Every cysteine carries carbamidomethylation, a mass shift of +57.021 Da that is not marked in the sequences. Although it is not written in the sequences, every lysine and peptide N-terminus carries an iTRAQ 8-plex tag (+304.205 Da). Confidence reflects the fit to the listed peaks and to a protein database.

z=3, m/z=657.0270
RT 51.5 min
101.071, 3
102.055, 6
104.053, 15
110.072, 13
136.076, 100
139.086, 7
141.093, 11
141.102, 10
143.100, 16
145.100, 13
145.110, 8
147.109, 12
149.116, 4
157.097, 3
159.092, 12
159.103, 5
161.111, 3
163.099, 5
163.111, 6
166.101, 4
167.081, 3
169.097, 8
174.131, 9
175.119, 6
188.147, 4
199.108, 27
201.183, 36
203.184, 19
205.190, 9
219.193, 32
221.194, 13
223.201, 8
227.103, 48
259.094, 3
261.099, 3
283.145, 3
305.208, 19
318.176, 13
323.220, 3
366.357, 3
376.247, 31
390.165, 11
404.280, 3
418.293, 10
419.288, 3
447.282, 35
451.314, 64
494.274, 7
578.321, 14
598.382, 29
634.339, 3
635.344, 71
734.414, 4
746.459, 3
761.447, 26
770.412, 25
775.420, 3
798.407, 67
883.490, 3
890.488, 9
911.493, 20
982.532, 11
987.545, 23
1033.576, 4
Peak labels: [(102.055, "imm(E)"), (104.053, "imm(M)"), (136.076, "imm(Y)"), (141.102, "internal AP-CO"), (169.097, "internal AP"), (199.108, "internal PE-CO"), (227.103, "internal PE"), (305.208, "cleaved tag"), (376.247, "b1"), (390.165, "internal PEY"), (419.288, "a2"), (447.282, "b2"), (451.314, "y1"), (494.274, "y5(2+)"), (578.321, "b3"), (598.382, "y2"), (635.344, "b4"), (761.447, "y3"), (770.412, "a5"), (798.407, "b5"), (890.488, "y4"), (911.493, "b6"), (982.532, "b7"), (987.545, "y5")]
Interpretation: AAMGYIAPEYFK [99%]
Elemental formula: C79[13C]14H141N19[15N]2O23S
Calculated mass: 1968.0640 Da
Bond coverage: 11 of 11
From protein: Chlorophyll a-chlorophyll c2-peridinin-protein (acpPC, A0A2U8YM03)
Precursor neutral mass: 1968.059 Da
Specificity: one end was not made by the enzyme
Stretches of unproven order: none

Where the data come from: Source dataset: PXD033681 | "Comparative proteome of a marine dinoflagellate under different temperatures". Origin (species): Prorocentrum donghaiense. Trizol protein extraction, reduction/alkylation, trypsin digestion, C18 desalting, iTRAQ 8-plex labelling, high-pH reversed-phase fractionation, nano-LC-MS/MS on a Q Exactive. Recorded for this sample: material: cells; medium: K medium in filtered seawater (30 psu); itraq mix: 19, 22, 25 and 28 °C, two biological replicates each. Enzyme used for proteolysis: trypsin. These are HCD spectra acquired on Q Exactive.